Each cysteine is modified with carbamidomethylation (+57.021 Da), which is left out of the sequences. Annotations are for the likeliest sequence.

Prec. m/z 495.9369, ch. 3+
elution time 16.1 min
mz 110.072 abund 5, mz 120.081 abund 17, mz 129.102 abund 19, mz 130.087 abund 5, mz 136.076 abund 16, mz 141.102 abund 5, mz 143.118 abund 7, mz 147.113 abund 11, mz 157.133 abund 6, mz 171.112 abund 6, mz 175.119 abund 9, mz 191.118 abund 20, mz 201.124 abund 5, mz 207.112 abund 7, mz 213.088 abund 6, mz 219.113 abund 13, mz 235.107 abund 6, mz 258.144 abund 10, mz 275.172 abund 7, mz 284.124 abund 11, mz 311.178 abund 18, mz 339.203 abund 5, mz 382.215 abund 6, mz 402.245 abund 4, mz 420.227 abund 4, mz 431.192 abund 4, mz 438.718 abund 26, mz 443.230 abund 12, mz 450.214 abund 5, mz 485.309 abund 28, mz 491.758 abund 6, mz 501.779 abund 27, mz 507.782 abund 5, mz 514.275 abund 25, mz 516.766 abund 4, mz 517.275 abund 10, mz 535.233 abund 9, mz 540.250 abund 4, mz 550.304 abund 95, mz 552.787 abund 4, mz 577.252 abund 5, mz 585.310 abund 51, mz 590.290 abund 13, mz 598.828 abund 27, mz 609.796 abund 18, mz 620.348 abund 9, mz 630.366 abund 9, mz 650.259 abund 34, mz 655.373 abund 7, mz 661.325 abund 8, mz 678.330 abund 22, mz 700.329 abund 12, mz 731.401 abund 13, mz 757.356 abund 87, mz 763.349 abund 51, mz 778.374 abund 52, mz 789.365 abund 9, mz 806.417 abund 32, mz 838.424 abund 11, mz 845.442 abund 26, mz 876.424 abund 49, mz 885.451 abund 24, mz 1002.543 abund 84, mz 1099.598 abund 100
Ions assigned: 1099.598 -> y10 | 550.304 -> y10 2+ | 1002.543 -> y9 | 806.417 -> y7 | 598.828 -> y11 2+ | 501.779 -> y9 2+ | 191.118 -> a2 | 129.102 -> y1-H2O | 120.081 -> imm. F | 219.113 -> b2 | 147.113 -> y1 | 450.214 -> y4 | 130.087 -> y1-NH3
Suggested sequence: AFAPPPVEKVESSK [near certain, 98%]
Formula: C68H108N16O21
Calculated mass: 1484.7875 Da
Bond coverage: 7 of 13
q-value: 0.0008
Protein: Uncharacterized protein (PPAR00522_LOCUS3535, A0A7S0URC0)

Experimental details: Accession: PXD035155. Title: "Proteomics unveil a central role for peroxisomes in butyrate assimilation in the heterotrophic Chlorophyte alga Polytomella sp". Taxonomy: Polytomella sp. SAG 198.80. Sample conditions: strain: SAG 198.80; material: cells; medium: HAP medium with acetate (1 gC/L); time: exponential growth phase. Protein digestion was performed with trypsin. Analysis was carried out on Q Exactive HF.